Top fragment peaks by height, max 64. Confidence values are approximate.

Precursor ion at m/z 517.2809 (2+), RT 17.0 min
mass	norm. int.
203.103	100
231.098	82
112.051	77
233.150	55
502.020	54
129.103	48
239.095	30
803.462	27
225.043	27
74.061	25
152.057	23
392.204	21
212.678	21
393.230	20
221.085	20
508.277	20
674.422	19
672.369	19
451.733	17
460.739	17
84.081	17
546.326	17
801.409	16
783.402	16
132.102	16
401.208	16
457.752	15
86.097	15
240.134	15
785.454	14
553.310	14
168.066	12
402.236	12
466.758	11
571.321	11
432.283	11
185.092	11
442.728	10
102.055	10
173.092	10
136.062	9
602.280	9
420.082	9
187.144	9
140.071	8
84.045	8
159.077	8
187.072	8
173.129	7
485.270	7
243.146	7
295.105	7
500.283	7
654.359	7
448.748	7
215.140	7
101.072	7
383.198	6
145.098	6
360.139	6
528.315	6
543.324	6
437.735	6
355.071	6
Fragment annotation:
  132.102 y1 +L
  233.150 y2 +T
  432.283 y4 +KA
  546.326 y5 +N
  674.422 y6 +K
  803.462 y7 +E
  402.236 y7++
  466.758 y8++ +E
  231.098 b2 +TE
  360.139 b3 +E
  602.280 b5 +KN
  801.409 b7 +KA
  401.208 b7++
  451.733 b8++ +T
  215.140 y2-H2O
  528.315 y5-H2O
  785.454 y7-H2O
  393.230 y7-H2O++
  457.752 y8-H2O++
  783.402 b7-H2O
  392.204 b7-H2O++
  442.728 b8-H2O++
  74.061 a1
  203.103 a2
  508.277 p-H2O++
  145.098 internal AT-CO
  173.092 internal AT
  243.146 internal KN
  500.283 internal EKNK
  84.045 immonium E-H2O
  84.081 immonium K-NH3
  86.097 immonium L/I
  102.055 immonium E
Possible sequences:
1. TEEKNKATL 99%
Modified residues: none | Precursor error: +2.0 ppm | Bonds covered: 7 of 8 | Protein match: Rho GTPase-activating protein 11A (ARHGAP11A, Q6P4F7) | Protein's organism: Homo sapiens | Observed mass: 1032.547 Da | Order not fixed by the main ion series: K6-A7

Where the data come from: The sample was obtained from Homo sapiens. Conditions of this sample: strain: HAP1; material: cultured cells; extract: HLA class I immunopeptides (W6/32 immunoprecipitation). Protease digestion: not performed. Instrument: Q Exactive HF; fragmentation: HCD.